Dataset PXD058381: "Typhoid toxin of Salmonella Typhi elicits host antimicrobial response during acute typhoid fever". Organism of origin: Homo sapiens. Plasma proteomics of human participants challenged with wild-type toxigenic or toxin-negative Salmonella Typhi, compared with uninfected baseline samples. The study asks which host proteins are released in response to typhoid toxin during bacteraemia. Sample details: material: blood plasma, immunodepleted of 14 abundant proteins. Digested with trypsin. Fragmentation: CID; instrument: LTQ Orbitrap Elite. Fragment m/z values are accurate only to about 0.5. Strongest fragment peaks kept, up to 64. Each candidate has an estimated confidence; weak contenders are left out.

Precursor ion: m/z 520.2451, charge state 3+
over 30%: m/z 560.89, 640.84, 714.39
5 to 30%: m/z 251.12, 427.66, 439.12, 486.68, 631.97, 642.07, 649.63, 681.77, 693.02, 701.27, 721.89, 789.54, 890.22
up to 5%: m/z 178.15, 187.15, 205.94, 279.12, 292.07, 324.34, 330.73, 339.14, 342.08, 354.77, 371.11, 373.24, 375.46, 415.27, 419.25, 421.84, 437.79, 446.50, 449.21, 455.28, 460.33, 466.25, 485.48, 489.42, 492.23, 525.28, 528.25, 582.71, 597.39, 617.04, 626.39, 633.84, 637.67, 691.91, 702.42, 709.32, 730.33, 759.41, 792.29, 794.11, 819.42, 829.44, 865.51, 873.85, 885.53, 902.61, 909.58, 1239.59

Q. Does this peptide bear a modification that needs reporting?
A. Yes, it bears carbamidomethylation on C3.

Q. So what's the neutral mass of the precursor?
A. 1557.713 Da, where the mass equals 3 times (m/z − 1.00728).

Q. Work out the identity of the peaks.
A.
y4: 489.42
y6 +PD: 701.27
y7 +K: 829.44
y7^2: 415.27
y9^2 +GY: 525.28
y10^2 +A: 560.89
y11^2 +C[Carbamidomethyl]: 640.84
y12^2 +F: 714.39
b2 +MF: 279.12
b3 +C[Carbamidomethyl]: 439.12
b6 +AGY: 730.33
b12^2: 693.02
b4-18: 492.23
a2: 251.12
y6 13C: 702.42

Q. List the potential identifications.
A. MFC[Carbamidomethyl]AGYKPDEGKR (confidence 0.99)

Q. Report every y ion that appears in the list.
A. y4, y6, y7, y9, y10, y11 and y12.

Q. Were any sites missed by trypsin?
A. The number of missed sites is 1: after K12.